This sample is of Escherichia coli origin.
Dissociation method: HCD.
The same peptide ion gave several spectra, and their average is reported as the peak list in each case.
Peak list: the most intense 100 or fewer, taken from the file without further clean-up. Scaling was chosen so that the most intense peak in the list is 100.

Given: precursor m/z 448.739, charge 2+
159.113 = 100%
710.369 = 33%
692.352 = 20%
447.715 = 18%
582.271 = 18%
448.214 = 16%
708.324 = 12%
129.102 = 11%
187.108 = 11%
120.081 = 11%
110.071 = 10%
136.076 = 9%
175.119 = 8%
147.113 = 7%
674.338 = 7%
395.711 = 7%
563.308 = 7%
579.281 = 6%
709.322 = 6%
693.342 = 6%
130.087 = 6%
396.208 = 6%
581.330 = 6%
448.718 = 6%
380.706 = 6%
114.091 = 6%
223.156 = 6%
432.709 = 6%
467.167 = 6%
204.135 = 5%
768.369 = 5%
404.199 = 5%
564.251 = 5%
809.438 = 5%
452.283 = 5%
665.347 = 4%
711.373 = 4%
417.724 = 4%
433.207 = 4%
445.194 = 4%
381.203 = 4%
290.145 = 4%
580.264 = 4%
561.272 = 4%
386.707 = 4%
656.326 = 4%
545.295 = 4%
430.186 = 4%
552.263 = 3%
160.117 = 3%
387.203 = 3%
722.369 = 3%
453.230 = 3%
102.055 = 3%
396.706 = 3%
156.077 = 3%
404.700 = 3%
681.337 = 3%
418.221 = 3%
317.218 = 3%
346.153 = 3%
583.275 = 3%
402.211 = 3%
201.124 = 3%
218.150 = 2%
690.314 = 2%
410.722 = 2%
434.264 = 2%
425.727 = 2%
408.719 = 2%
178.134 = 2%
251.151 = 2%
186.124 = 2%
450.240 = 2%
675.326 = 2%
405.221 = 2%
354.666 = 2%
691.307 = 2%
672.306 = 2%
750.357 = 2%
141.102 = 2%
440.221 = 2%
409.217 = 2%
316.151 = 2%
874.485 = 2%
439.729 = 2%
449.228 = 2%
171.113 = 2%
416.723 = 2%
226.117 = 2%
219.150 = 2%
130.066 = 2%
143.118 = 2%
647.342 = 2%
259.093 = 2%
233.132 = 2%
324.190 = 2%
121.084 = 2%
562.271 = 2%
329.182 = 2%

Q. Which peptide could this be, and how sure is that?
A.
1) SVEEILGK and a sodium ion in place of a proton (+21.982 Da), position not fixed by the fragments (0.99)

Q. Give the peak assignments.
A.
147.11 → y1
204.14 → y2
317.22 → y3
581.33 → y5
710.37 → y6
809.44 → y7
405.22 → y7(2+)
187.11 → b2
316.15 → b3
580.26 → b5
693.34 → b6
750.36 → b7
129.10 → y1-18
130.09 → y1-17
186.12 → y2-18
563.31 → y5-18
692.35 → y6-18
675.33 → b6-18
159.11 → a2
552.26 → a5
665.35 → a6
722.37 → a7
439.73 → precursor-18(2+)
440.22 → precursor-17(2+)
143.12 → int LG-28
171.11 → int LG
102.06 → imm(E)
160.12 → a2+i
711.37 → y6+i

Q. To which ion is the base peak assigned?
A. At m/z 159.113 the ion is a2, which denotes the first 2 residues (SV), charge 1+, minus CO.